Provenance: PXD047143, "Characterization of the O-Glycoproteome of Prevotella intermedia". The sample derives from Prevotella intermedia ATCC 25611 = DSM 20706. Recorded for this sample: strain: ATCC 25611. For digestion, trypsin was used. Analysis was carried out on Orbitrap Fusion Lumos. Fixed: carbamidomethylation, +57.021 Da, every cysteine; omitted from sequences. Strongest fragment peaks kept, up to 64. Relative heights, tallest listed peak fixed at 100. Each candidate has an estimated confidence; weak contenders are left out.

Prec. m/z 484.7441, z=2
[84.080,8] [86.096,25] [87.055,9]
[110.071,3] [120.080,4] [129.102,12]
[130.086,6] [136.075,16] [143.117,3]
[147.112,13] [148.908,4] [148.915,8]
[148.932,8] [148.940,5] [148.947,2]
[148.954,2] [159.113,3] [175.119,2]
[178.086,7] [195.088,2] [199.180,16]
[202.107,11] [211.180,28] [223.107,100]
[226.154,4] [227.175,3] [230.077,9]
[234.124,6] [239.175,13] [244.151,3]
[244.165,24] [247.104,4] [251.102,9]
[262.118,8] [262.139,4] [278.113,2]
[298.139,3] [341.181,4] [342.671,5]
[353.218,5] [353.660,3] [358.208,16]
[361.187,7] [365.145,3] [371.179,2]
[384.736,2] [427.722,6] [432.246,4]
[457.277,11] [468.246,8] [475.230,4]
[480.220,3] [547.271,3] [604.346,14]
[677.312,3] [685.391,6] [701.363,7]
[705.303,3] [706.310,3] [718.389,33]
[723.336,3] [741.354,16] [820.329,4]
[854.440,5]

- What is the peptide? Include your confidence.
  SYNFVNPK, very high, 99%

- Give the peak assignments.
  223.107 is a2; 718.389 is y6; 244.165 is y2; 358.208 is y3; 136.075 is imm. Y; 604.346 is y5; 147.112 is y1; 129.102 is y1-H2O; 457.277 is y4; 251.102 is b2; 87.055 is imm. N; 262.118 is int NF; 84.080 is imm. K-NH3; 361.187 is int NFV; 701.363 is y6-NH3; 234.124 is int NF-CO; 130.086 is y1-NH3; 341.181 is y3-NH3; 475.230 is int NFVN; 120.080 is imm. F; 226.154 is y2-H2O; 365.145 is b3; 278.113 is int YN